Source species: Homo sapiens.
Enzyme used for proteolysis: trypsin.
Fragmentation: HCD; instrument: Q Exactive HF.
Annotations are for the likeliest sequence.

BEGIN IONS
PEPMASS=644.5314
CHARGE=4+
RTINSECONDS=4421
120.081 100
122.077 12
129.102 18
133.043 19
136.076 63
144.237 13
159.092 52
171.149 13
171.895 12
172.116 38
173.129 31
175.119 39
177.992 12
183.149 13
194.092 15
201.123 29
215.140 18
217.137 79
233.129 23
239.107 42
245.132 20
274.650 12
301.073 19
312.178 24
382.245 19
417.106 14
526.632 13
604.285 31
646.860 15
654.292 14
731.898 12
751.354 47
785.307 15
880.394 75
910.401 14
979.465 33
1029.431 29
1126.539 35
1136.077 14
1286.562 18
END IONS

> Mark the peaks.
y(1)	175.12
y(2)	312.18
y(4)	604.29
y(5)	751.35
y(6)	880.39
y(7)	979.47
y(8)	1126.54
y(9)	1286.56
b(2)	245.13
b(9)	1029.43
a(2)	217.14
int. IT	215.14
Imm-F	120.08
Imm-C(cam)	133.04
Imm-Y	136.08

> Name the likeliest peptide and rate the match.
MITEHTSNDPYC[Carbamidomethyl]FVEFYEHR, 99%